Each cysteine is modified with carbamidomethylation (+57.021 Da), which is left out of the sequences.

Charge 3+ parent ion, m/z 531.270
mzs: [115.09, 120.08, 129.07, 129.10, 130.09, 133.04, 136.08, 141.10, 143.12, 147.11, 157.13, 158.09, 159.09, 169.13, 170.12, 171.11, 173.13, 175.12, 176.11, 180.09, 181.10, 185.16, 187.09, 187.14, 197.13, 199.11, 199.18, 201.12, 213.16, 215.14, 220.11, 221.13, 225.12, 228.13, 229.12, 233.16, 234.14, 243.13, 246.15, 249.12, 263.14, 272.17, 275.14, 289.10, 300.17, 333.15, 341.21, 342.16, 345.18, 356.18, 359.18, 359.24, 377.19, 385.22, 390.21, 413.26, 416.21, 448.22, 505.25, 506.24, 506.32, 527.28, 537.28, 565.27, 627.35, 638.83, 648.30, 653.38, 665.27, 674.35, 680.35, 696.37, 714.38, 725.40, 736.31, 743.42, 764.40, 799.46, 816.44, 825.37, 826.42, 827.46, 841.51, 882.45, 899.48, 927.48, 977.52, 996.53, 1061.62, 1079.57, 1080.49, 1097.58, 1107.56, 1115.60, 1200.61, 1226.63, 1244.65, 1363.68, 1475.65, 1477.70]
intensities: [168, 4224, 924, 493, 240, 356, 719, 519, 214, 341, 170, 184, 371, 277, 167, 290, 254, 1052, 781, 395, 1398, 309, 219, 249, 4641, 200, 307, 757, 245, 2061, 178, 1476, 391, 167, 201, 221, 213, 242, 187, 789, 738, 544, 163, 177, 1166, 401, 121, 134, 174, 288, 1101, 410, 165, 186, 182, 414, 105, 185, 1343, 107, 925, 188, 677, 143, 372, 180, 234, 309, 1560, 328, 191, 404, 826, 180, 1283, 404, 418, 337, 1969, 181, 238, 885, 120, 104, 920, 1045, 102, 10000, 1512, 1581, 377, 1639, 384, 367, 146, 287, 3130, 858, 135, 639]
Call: LWLVSSGLACGAW(+15.99)R, probability 0.40; or something unlisted, probability 0.60
Matched peaks: immonium C(cam) at 133.04 | y1-NH3 at 158.09 | immonium W at 159.09 | y1 at 175.12 | a2 at 272.17 | b2 at 300.17 | y5++ at 333.15 | y2-H2O at 359.18 | y2 at 377.19 | b3 at 413.26 | y3 at 448.22 | y4 at 505.25 | y5 at 665.27 | b7-H2O at 725.40 | y6 at 736.31 | b7 at 743.42 | y10 at 1080.49

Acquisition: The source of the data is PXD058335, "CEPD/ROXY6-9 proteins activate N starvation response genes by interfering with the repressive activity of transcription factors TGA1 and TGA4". Origin (species): Arabidopsis thaliana. Experimental condition: strain: Col-0; material: root; treatment: biotin 150 µM, 1 h; extract: streptavidin pull-down of biotinylated proteins. The enzyme used for digestion was trypsin. Instrument for these spectra: Q Exactive HF. Peaks come from MaxQuant's processed lists, in which most multiply charged fragments are given as 1+.